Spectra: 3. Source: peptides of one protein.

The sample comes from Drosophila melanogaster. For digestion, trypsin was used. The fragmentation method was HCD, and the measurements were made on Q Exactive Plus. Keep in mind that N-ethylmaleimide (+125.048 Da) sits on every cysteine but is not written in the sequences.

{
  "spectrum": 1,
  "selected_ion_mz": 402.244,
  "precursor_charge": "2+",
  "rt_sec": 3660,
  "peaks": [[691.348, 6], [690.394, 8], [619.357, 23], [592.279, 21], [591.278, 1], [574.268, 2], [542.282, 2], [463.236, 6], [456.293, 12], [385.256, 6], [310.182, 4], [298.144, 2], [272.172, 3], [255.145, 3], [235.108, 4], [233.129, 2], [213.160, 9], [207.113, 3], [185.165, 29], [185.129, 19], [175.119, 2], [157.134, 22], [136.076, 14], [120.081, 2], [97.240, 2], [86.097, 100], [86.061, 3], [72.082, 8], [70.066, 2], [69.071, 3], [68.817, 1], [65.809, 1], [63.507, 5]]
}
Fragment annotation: y1+ +R = 175.119 | y2+ +P = 272.172 | y3+ +L = 385.256 | y4+ +A = 456.293 | y5+ +Y = 619.357 | y5++ = 310.182 | y6+ +A = 690.394 | b2+ +IA = 185.129 | y2-NH3+ = 255.145 | a2+ = 157.134 | internal AY-CO = 207.113 | internal AY = 235.108 | imm. P = 70.066 | imm. L/I = 86.097 | imm. Y = 136.076
Leading candidate: IAYALPR
Estimated probability: 0.99
Could also be: nothing close

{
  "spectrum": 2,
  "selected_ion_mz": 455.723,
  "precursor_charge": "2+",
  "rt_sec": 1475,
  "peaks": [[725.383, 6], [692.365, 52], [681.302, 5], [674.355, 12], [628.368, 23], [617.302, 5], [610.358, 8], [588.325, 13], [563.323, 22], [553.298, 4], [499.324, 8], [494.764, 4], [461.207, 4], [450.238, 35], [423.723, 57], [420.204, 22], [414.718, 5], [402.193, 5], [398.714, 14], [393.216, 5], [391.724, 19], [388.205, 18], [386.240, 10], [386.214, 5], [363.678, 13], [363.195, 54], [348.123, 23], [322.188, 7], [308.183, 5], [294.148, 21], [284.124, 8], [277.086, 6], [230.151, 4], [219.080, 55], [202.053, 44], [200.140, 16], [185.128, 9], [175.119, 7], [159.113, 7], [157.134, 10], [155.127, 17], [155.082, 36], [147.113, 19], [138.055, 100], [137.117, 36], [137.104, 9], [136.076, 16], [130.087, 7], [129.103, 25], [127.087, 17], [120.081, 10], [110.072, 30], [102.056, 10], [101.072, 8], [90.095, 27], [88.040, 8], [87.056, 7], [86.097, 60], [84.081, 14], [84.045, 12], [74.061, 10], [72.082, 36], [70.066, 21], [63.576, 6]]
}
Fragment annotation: y1+ +K = 147.113 | y2+ +M[+15.9949] = 294.148 | y3+ +V = 393.216 | y4+ +G = 450.238 | y5+ +L = 563.323 | y6+ +E = 692.365 | y7++ +M[+15.9949] = 420.204 | b2+ +AM[+15.9949] = 219.080 | b3+ +E = 348.123 | b4+ +L = 461.207 | b6+ +GV = 617.302 | y1-H2O+ = 129.103 | y1-NH3+ = 130.087 | y2-CH4SO+ = 230.151 | y4-CH4SO+ = 386.240 | y5-CH4SO+ = 499.324 | y6-CH4SO+ = 628.368 | y6-H2O+ = 674.355 | y7-CH4SO++ = 388.205 | b2-CH4SO+ = 155.082 | b3-CH4SO+ = 284.124 | b6-CH4SO+ = 553.298 | prec-CH4SO++ = 423.723 | imm. V = 72.082 | imm. E-H2O = 84.045 | imm. K-NH3 = 84.081 | imm. L/I = 86.097 | imm. E = 102.056
Leading candidate: AM[+15.9949]ELGVM[+15.9949]K
Estimated probability: 0.99
Could also be: nothing close

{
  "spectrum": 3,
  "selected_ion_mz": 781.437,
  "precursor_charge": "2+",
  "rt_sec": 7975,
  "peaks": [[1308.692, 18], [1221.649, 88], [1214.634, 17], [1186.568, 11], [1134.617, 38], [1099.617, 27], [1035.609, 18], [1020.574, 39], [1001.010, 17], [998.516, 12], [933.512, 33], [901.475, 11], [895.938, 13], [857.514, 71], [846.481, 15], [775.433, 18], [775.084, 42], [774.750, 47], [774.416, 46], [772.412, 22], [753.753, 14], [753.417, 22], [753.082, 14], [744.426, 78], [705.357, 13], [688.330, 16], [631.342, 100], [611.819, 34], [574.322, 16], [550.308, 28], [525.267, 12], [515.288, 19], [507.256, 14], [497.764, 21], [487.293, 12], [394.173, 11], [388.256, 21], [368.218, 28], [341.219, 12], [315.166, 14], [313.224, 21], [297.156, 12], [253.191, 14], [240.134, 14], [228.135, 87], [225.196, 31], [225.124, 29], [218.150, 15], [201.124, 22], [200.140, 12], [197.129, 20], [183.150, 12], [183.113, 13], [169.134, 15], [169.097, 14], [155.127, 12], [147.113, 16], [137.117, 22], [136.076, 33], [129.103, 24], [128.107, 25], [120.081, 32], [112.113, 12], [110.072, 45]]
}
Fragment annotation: y1+ +K = 147.113 | y2+ +A = 218.150 | y4+ +GL = 388.256 | y6+ +GE = 574.322 | y7+ +G = 631.342 | y8+ +L = 744.426 | y9+ +L = 857.514 | y10+ +Y = 1020.574 | y11+ +N = 1134.617 | y12+ +S = 1221.649 | b3+ +GGL = 228.135 | b4+ +L = 341.219 | b7+ +SNY = 705.357 | y1-H2O+ = 129.103 | y2-NH3+ = 201.124 | y3-H2O+ = 313.224 | b6-NH3+ = 525.267 | b7-NH3+ = 688.330 | a3+ = 200.140 | internal LSN-H2O = 297.156 | internal LSN = 315.166 | imm. Y = 136.076
Leading candidate: GGLLSNYLLGGEGLAK
Estimated probability: 0.99
Could also be: nothing close

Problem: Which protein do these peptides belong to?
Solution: GTPase-GDP dissociation stimulator vimar (vimar, A1Z6S7).

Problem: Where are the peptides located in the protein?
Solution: GGLLSNYLLGGEGLAK (159-174), AMELGVMK (176-183), IAYALPR (483-489).

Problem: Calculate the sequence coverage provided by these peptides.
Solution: Coverage = 31/635 residues = 5%.